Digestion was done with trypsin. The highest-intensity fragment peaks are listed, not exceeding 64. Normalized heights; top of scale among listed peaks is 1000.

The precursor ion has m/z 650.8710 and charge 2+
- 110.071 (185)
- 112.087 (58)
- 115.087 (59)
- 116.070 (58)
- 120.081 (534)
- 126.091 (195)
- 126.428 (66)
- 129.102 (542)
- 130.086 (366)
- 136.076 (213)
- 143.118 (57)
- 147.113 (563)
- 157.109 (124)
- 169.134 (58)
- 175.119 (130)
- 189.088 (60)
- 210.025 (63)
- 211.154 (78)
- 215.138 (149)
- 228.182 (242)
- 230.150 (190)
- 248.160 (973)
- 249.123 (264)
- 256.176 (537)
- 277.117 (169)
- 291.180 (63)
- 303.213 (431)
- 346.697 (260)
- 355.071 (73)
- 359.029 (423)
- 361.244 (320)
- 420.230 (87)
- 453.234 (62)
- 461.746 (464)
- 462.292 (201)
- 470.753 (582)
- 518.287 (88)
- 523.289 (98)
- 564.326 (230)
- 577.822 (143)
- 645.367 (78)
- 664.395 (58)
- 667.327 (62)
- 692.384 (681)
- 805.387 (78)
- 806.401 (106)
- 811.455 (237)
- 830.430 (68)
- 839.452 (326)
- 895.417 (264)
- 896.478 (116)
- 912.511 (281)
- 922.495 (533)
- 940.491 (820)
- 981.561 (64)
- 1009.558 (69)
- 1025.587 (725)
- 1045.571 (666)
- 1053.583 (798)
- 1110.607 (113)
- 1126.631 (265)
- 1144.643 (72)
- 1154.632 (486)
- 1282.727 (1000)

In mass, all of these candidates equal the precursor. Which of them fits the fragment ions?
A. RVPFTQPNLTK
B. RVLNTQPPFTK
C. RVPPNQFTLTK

Candidate C, RVPPNQFTLTK.

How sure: very strong
Matched peaks:
  147.113 y1+ +K
  248.160 y2+ +T
  361.244 y3+ +L
  462.292 y4+ +T
  1045.571 y9+
  523.289 y9++
  1144.643 y10+ +V
  256.176 b2+ +RV
  564.326 b5+ +PPN
  692.384 b6+ +Q
  346.697 b6++
  839.452 b7+ +F
  420.230 b7++
  940.491 b8+ +T
  470.753 b8++
  1053.583 b9+ +L
  1154.632 b10+ +T
  577.822 b10++
  129.102 y1-H2O+
  130.086 y1-NH3+
  230.150 y2-H2O+
  1126.631 y10-H2O+
  922.495 b8-H2O+
  461.746 b8-H2O++
  518.287 b9-H2O++
  228.182 a2+
  811.455 a7+
  1025.587 a9+
  215.138 int. TL
  249.123 int. FT
  112.087 imm. R-NH3
  120.081 imm. F